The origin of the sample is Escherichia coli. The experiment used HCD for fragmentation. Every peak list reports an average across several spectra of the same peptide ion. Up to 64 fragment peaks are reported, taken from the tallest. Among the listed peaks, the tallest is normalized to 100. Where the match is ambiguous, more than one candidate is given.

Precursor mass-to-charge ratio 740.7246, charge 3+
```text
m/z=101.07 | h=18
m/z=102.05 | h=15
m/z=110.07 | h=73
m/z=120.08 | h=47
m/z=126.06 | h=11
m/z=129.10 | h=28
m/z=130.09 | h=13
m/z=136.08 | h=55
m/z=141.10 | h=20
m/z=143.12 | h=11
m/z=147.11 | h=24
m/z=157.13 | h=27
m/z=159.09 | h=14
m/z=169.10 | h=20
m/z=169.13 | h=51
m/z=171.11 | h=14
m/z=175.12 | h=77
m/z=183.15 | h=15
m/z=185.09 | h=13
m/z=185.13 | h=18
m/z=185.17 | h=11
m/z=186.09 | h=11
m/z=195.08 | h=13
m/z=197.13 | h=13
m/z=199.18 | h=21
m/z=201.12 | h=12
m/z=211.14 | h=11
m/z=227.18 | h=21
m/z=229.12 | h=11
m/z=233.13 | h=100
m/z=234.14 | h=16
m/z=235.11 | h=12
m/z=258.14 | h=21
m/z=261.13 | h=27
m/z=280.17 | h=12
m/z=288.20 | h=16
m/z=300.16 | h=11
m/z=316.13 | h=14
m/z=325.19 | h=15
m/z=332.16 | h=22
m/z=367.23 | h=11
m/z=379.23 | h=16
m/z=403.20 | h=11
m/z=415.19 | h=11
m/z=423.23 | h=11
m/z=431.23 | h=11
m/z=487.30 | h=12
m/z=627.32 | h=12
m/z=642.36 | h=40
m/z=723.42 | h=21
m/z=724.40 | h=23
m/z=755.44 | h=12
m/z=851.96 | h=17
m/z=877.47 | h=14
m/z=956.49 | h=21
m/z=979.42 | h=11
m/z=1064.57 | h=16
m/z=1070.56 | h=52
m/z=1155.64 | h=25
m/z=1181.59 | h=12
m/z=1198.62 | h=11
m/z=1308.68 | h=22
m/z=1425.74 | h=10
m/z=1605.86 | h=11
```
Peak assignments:
  101.07 immonium Q
  102.05 immonium E
  110.07 immonium H
  159.09 immonium W
  175.12 y1
  197.13 b2-CH4SO
  233.13 a2
  261.13 b2
  288.20 y2
  367.23 b4-CH4SO
  431.23 b4
  642.36 y5
  755.44 y6
  956.49 y7-NH3
  1070.56 y8
  1181.59 y9-NH3
  1198.62 y9
  1425.74 y11
Candidate: M[Oxidation]IIGNIHNLQPW[Dioxidation]LPQELR [0.99]
Formula: C99H158N28O28S
Share of listed intensity explained: 39%
From protein: Toxin-antitoxin biofilm protein TabA (tabA, P0AF96)
Residues: 1-18
Species: Escherichia coli